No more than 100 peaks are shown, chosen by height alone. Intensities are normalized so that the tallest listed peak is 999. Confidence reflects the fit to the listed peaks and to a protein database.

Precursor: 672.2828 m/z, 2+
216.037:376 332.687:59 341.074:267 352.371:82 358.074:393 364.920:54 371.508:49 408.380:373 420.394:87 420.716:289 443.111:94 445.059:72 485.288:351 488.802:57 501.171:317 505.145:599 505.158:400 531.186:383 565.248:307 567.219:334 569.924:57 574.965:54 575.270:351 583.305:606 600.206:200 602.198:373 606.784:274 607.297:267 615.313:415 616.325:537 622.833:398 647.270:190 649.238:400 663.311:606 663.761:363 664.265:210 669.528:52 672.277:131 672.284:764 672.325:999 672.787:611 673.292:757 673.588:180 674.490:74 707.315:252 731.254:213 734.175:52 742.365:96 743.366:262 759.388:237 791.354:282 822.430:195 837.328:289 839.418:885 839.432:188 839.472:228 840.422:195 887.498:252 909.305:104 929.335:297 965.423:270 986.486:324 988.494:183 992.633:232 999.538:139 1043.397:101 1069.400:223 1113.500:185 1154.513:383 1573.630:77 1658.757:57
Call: Y(ph)NFPQMAHQK
How sure: 0.90
Bonds covered: 4 of 9
From protein: Ribonuclease 3 (DROSHA, Q9NRR4)
Location: 1332-1341
Protein's organism: Homo sapiens
Neutral mass: 1342.551 Da
Assigned peaks: y6 at 742.365 | y7 +P at 839.418 | y8 +F at 986.486 | b2 +Y(ph)N at 358.074 | b3 +F at 505.145 | b4 +P at 602.198 | b8 at 1069.400 | precursor-17(2+) at 663.761 | precursor(2+) at 672.284 | precursor-17(2+) 13C at 664.265 | precursor(2+) 13C at 672.787 | precursor(2+) 13C2 at 673.292 | y7 13C at 840.422

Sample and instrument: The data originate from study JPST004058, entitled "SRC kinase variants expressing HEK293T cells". Sample organism: Homo sapiens. Conditions of this sample: strain: HEK293T; material: cell lysate; extract: TiO2 phosphopeptide enrichment. Proteins were cut into peptides with trypsin.